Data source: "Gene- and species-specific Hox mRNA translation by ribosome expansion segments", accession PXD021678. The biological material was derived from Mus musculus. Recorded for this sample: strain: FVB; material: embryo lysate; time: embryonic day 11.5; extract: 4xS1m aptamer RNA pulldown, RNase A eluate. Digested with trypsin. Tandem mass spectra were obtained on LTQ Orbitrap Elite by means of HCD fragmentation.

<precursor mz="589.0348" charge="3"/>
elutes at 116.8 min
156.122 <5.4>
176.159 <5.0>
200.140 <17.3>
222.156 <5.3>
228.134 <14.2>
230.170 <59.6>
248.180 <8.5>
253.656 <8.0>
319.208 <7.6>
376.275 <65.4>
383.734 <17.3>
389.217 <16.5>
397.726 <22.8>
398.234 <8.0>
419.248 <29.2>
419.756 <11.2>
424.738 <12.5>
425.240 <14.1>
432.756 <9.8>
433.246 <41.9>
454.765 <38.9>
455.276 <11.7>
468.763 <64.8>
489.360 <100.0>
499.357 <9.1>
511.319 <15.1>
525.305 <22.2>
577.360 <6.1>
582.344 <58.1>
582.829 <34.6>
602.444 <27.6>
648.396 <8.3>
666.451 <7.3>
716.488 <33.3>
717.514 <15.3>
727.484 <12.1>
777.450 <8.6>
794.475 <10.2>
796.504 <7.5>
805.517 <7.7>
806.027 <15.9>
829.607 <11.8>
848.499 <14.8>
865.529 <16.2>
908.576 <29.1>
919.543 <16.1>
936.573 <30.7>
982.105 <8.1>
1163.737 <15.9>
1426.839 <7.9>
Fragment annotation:
200.140 int(IN-28)
228.134 int(IN)
230.170 whole tag
253.656 b2-17^2
376.275 y1
389.217 b5-17^2
397.726 b5^2
398.234 b5^2+i
433.246 b6^2
468.763 b7^2
489.360 y2
525.305 b8^2
602.444 y3
716.488 y4
Leading candidate: (tmt)-HRAAEAAINILK(tmt)
How sure: confident
Formula: C73[13C]8H139N21[15N]2O20
Monoisotopic mass: 1764.0776 Da
Precursor mass error: +2.8 ppm
Intensity explained: 48%
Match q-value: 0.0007
Protein: Interferon-inducible double-stranded RNA-dependent protein kinase activator A (Prkra, Q9WTX2)
Protein positions: 89-100
Neutral mass: 1764.083 Da